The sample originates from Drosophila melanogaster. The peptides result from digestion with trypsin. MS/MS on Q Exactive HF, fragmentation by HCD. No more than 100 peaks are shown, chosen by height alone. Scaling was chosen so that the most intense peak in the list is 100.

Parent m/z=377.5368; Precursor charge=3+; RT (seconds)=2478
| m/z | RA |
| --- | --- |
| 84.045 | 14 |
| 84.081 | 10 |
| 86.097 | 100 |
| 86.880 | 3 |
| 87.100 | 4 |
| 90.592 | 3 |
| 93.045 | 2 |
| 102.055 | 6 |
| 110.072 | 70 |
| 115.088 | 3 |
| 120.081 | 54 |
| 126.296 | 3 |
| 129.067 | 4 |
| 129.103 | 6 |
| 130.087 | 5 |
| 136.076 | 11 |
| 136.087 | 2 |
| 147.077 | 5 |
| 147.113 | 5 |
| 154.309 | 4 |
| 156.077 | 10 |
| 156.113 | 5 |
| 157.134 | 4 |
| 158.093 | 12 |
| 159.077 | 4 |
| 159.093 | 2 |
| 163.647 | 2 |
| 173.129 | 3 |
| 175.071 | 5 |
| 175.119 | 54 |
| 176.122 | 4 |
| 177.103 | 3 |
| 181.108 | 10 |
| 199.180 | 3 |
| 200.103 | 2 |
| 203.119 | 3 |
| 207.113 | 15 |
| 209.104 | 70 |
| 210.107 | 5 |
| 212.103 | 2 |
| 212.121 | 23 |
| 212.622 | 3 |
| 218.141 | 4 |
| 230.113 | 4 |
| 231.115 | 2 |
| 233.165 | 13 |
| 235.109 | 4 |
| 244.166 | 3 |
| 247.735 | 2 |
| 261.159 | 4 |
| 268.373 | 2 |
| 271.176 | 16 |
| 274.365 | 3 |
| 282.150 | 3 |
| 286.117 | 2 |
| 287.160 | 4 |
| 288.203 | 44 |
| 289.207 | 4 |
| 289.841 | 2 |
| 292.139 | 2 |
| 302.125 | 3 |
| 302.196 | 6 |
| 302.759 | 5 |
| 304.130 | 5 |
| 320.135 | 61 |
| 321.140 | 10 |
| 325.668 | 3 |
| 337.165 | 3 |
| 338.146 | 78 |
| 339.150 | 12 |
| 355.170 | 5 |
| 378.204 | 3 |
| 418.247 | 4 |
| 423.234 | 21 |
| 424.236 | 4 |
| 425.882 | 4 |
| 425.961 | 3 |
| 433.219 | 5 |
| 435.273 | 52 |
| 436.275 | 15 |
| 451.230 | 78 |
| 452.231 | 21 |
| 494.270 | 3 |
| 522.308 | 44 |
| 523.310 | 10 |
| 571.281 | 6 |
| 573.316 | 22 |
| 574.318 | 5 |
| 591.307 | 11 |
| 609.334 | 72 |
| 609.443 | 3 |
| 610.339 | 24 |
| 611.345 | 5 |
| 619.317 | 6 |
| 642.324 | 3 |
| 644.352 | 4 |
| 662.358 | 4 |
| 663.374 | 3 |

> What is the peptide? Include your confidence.
HAEIASSFIR 0.99

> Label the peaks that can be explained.
84.05,imm. E-H2O
86.10,imm. L/I
87.10,imm. L/I iso1
102.06,imm. E
110.07,imm. H
120.08,imm. F
147.08,internal-SS-CO
158.09,y1-NH3
159.08,internal-AS
175.07,internal-SS
175.12,y1
176.12,y1 iso1
181.11,a2
207.11,internal-SF-CO
209.10,b2
210.11,b2 iso1
218.14,y3^2
233.17,internal-FI-CO
235.11,internal-SF
261.16,internal-FI
271.18,y2-NH3
288.20,y2
289.21,y2 iso1
320.14,b3-H2O
321.14,b3-H2O iso1
338.15,b3
339.15,b3 iso1
418.25,y3-NH3
423.23,a4
424.24,a4 iso1
433.22,b4-H2O
435.27,y3
436.28,y3 iso1
451.23,b4
452.23,b4 iso1
522.31,y4
523.31,y4 iso1
609.33,y5
610.34,y5 iso1
611.35,y5 iso2
662.36,y6-H2O